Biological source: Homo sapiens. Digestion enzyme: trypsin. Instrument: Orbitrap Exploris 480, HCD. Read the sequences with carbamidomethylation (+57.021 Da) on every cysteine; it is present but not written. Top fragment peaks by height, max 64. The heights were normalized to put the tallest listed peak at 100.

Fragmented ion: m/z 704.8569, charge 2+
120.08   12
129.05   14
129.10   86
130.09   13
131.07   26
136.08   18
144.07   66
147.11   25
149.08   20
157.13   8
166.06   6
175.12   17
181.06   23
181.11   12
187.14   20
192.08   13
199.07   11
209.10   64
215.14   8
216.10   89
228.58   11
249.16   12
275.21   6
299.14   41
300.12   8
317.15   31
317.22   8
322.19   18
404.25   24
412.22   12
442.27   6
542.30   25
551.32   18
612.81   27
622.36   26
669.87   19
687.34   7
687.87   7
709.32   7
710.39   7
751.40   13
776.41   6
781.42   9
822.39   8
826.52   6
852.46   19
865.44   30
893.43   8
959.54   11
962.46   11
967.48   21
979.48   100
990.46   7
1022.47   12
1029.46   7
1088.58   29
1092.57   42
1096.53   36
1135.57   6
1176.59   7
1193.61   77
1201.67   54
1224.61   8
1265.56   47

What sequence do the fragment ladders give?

The precursor ion at m/z 704.8569 carries charge 2+, so its neutral mass is 1407.699 Da.

From the C-terminus, the y series, with water plus one proton (19.018) as its origin:
y1 147.11: +128.09 = K
y3 317.22: +170.11 = maybe A + V, or G + L/I; order not shown
y4 404.25: +87.03 = S
y5 551.32: +147.07 = F
y6 622.36: +71.04 = A
y7 751.40: +129.04 = E
y8 865.44: +114.04 = N
y9 979.48: +114.04 = N
y10 1092.57: +113.09 = L/I
y11 1193.61: +101.04 = T
Delta mass, final y ion to intact peptide (MH+): 215.10 = maybe N + T, or Q + S; order not shown

b series, N-terminal residue first, counted from a proton (1.007):
b2 216.10: +215.09 = maybe N + T, or Q + S; order not shown
b3 317.15: +101.05 = T

From these steps alone: [215.09 Da]TLNNEAFS[170.11 Da]K. Leu and Ile weigh the same, so both are written L.

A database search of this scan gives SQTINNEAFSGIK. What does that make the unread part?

Gap 215.09 -> SQ (215.091)
Gap 170.11 -> GI (170.106)
Total: 1407.699 Da calculated, 1407.699 Da from the precursor.

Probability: 99%
Peaks accounted for:
- y1, 147.11
- y3, 317.22
- y4, 404.25
- y5, 551.32
- y6, 622.36
- y7, 751.40
- y8, 865.44
- y9, 979.48
- y10, 1092.57
- y11, 1193.61
- b2, 216.10
- b3, 317.15
- y1-H2O, 129.10
- y1-NH3, 130.09
- y9-NH3, 962.46
- y11-NH3, 1176.59
- b2-NH3, 199.07
- b3-H2O, 299.14
- b3-NH3, 300.12
- b4-H2O, 412.22
- int(TI-CO), 187.14
- int(TI), 215.14
- F immonium, 120.08